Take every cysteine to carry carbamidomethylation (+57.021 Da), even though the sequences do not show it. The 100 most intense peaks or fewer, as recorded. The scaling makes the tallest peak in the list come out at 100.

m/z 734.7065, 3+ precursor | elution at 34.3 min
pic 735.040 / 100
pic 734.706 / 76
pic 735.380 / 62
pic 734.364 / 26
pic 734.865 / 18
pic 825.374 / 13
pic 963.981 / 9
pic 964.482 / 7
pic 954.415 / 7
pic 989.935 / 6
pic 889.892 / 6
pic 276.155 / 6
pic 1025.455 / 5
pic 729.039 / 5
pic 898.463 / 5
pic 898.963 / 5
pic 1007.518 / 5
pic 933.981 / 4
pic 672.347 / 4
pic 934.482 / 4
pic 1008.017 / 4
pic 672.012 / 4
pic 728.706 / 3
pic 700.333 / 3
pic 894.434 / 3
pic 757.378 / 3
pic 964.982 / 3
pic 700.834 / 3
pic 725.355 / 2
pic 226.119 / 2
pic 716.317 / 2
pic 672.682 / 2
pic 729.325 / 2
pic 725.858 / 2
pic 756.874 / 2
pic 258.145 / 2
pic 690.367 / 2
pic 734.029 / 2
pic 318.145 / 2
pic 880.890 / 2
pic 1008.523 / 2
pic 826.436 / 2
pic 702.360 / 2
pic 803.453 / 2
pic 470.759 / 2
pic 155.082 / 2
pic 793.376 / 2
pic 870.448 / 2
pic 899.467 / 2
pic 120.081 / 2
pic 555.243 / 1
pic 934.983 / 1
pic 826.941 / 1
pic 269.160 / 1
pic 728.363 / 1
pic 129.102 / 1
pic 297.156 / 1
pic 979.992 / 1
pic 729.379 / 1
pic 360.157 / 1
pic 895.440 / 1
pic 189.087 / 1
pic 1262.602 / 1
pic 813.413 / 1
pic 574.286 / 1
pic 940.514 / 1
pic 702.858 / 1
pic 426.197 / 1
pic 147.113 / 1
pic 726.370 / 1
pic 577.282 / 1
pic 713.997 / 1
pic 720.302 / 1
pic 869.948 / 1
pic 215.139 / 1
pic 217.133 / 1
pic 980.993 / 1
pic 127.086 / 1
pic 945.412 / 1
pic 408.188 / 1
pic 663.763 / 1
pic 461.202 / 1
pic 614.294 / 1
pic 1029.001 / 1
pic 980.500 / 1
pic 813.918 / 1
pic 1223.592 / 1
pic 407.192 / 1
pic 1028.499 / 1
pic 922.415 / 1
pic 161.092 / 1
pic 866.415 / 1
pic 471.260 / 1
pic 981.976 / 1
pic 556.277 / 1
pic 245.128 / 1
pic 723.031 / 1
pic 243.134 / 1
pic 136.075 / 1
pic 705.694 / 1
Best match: STFAGSPERESIHILSVDEK (0.99)
Modified residues: none
Elemental formula: C95H152N26O34
Calculated monoisotopic mass: 2201.0964 Da
Precursor error: +0.6 ppm
Explained intensity: 72%
Bond coverage: 12 of 19
Labelled peaks: 735.040 precursor(3+) iso1 | 734.706 precursor(3+) | 735.380 precursor(3+) iso2 | 963.981 b18(2+) | 964.482 b18(2+) iso1 | 276.155 y2 | 729.039 precursor-18(3+) iso1 | 898.463 y16(2+) | 898.963 y16(2+) iso1 | 1007.518 y18(2+) | 933.981 y17(2+) | 672.347 y18(3+) iso1 | 934.482 y17(2+) iso1 | 1008.017 y18(2+) iso1 | 672.012 y18(3+) | 728.706 precursor-18(3+) | 700.333 b13(2+) | 757.378 b14(2+) iso1 | 964.982 b18(2+) iso2 | 700.834 b13(2+) iso1 | 672.682 y18(3+) iso2 | 756.874 b14(2+) | 258.145 y2-18 | 690.367 y6 | 318.145 b3-18 | 1008.523 y18(2+) iso2 | 826.436 y14(2+) | 803.453 y7 | 470.759 y8(2+) | 870.448 y15(2+) iso1 | 899.467 y16(2+) iso2 | 120.081 imm. F | 934.983 y17(2+) iso2 | 826.941 y14(2+) iso1 | 129.102 y1-18 | 729.379 precursor-18(3+) iso2 | 189.087 b2 | 1262.602 b12 | 813.413 b15(2+) | 940.514 y8 | 147.113 y1 | 577.282 y5 | 869.948 y15(2+) | 1029.001 b19(2+) iso1 | 813.918 b15(2+) iso1 | 407.192 b4 | 1028.499 b19(2+) | 161.092 a2 | 471.260 y8(2+) iso1 | 705.694 y19(3+)

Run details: Sample conditions: run type: standard. Fragmentation was done with HCD. Material: synthetic peptides.